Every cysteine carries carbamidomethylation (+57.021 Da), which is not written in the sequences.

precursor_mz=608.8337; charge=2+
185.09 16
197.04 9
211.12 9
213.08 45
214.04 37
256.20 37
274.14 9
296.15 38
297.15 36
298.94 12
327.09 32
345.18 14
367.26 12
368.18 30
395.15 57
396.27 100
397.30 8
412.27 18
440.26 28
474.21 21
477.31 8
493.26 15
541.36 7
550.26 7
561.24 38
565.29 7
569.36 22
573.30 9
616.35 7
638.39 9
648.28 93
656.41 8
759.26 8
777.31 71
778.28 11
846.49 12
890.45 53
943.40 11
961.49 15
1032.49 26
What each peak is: {"y2": 274.14, "y3": 345.18, "y4": 474.21, "y5": 561.24, "y6": 648.28, "y7": 777.31, "y8": 890.45, "y9": 961.49, "y10": 1032.49, "b2": 185.09, "b3": 256.20, "b4": 327.09, "b5": 440.26, "b6": 569.36, "b7": 656.41, "b10": 943.40, "y7-H2O": 759.26, "b7-H2O": 638.39, "a5": 412.27, "a6": 541.36, "y7 isotope": 778.28}
ID: LAAALESSEAVR
Assignment confidence: firm
Modifications: none
Chemical formula: C51H89N15O19
Theoretical neutral mass: 1215.6459 Da
Mass error: +5.7 ppm
Bonds covered: 9 of 11
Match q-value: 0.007
Precursor neutral mass: 1215.653 Da
Termini: one end was not made by the enzyme
Order not fixed by the main ion series: L1-A2, V11-R12

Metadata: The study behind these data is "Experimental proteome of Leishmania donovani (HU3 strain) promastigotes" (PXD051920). Organism(s): Leishmania donovani. Mid-log promastigotes lysed in SDS/urea buffer; S-Trap trypsin digestion or short-run SDS-PAGE in-gel digestion with trypsin or chymotrypsin; C18 desalting; nanoLC (180 min gradient, C18) on LTQ-Orbitrap Velos Pro, top-20 DDA with dynamic exclusion. The sample: strain: HU3; material: promastigote cells; time: mid-logarithmic growth phase; medium: RPMI with 10% fetal bovine serum and hemin. The enzyme used for digestion was trypsin. Data acquired on LTQ Orbitrap Velos. Fragments were measured at unit resolution, so match them within 0.5 m/z.